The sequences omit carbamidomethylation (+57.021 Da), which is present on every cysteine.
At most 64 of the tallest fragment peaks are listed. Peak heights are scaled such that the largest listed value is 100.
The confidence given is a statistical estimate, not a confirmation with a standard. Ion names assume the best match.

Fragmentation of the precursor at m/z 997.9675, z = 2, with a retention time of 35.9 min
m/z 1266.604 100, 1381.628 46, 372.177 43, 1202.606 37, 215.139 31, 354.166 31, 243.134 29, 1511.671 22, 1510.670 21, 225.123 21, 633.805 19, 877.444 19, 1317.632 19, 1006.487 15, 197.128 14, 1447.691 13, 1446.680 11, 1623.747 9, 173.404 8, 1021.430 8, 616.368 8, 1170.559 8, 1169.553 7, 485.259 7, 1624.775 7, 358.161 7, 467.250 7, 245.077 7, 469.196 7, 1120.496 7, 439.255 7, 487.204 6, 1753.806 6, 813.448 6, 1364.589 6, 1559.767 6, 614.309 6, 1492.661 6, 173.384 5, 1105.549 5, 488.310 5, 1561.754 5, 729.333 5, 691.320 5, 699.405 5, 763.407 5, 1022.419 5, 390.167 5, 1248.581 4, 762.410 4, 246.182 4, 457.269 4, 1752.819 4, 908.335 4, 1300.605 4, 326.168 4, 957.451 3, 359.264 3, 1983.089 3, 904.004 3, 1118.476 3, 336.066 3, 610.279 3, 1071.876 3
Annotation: a2 = 215.14, b2-H2O = 225.12, b2 = 243.13, int ED = 245.08, y2 = 246.18, b3-H2O = 354.17, int LED = 358.16, y3 = 359.26, b3 = 372.18, int PYE = 390.17, a4 = 457.27, b4-H2O = 467.25, b4 = 485.26, int ELED = 487.20, y4 = 488.31, b5 = 614.31, y6 = 616.37, y11++ = 633.81, y12++ = 691.32, y7-CH4SO = 699.41, b6 = 729.33, y7 = 763.41, y8-CH4SO = 813.45, y8 = 877.44, y9 = 1006.49, y10-CH4SO = 1105.55, b9 = 1118.48, y10 = 1169.55, y10 iso1 = 1170.56, y11-CH4SO = 1202.61, y11-H2O = 1248.58, y11 = 1266.60, y12-CH4SO = 1317.63, y12-NH3 = 1364.59, y12 = 1381.63, y13-CH4SO = 1446.68, y13-CH4SO iso1 = 1447.69, y13-H2O = 1492.66, y13 = 1510.67, y13 iso1 = 1511.67, y14-CH4SO = 1559.77, y14 = 1623.75, y15 = 1752.82
Interpretation: EIELEDPYENM(+15.99)GAQ(+0.98)LVK
ID confidence: 99%
Elemental formula: C86H135N19O33S; Theoretical neutral mass: 1993.9190 Da; Bonds covered: 13 of 16; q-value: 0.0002; From protein: Chaperonin GroEL (groEL2, A0A0D8FX83); Organism: Ferrimicrobium acidiphilum; Order not fixed by the main ion series: E1-I2, G12-A13, V16-K17

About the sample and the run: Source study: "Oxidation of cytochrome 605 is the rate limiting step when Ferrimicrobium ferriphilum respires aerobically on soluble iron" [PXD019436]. Origin (species): Ferrimicrobium acidiphilum DSM 19497. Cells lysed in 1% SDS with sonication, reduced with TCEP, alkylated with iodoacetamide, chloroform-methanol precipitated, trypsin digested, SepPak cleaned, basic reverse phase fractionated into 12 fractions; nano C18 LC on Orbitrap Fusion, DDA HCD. Sample details: run type: fraction series; strain: DSM 19497; material: cells; fraction: basic reverse phase fraction 03. Peptides were generated by digestion with trypsin. The spectra come from Orbitrap Fusion, and fragmentation was by HCD.